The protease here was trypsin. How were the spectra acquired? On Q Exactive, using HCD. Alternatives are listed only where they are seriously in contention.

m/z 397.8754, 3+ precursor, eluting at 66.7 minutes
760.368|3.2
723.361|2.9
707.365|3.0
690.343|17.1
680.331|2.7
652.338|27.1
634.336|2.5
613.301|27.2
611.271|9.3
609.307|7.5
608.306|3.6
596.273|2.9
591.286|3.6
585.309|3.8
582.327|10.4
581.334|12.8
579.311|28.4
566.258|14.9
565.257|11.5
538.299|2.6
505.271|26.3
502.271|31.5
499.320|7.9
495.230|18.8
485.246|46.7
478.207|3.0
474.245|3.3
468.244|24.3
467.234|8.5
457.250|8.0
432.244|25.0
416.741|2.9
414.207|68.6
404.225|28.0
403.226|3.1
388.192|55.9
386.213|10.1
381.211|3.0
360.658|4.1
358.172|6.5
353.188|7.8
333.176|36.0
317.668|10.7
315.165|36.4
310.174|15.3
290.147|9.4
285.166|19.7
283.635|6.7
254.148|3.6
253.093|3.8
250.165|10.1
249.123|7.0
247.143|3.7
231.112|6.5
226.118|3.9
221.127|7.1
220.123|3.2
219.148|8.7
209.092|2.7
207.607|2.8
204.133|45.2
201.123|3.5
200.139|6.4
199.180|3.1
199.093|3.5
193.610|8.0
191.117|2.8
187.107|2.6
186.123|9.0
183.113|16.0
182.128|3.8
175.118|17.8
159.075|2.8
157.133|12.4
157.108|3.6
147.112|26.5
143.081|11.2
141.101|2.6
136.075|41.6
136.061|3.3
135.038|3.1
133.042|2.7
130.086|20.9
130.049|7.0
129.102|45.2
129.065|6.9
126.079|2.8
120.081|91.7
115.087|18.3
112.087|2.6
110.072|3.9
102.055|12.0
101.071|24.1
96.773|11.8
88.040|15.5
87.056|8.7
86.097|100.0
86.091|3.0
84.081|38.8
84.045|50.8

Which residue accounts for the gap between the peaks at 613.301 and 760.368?
Between the peaks lies a gap of 147.067, matching phenylalanine (F), for which the residue mass is 147.068.

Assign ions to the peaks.
147.112 [y1] | 204.133 [y2] | 333.176 [y3] | 432.244 [y4] | 579.311 [y5] | 285.166 [b2] | 613.301 [b5] | 760.368 [b6] | 129.102 [y1-H2O] | 130.086 [y1-NH3] | 186.123 [y2-H2O] | 187.107 [y2-NH3] | 315.165 [y3-H2O] | 690.343 [y6-H2O] | 467.234 [b4-NH3] | 596.273 [b5-NH3] | 585.309 [a5] | 84.045 [immonium E-H2O] | 84.081 [immonium K-NH3] | 101.071 [immonium Q] | 102.055 [immonium E] | 112.087 [immonium R-NH3] | 120.081 [immonium F]

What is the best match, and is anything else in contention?
RQQAEFVEGK (prob. 0.99)

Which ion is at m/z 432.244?
The ion y4 accounts for m/z 432.244: the last 4 residues (VEGK), charge 1+.

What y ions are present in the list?
y1, y2, y3, y4 and y5.

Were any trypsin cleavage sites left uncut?
The count is 1, after R1.

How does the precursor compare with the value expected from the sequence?
The m/z calculates to 397.8754, so the error is 0.0 ppm.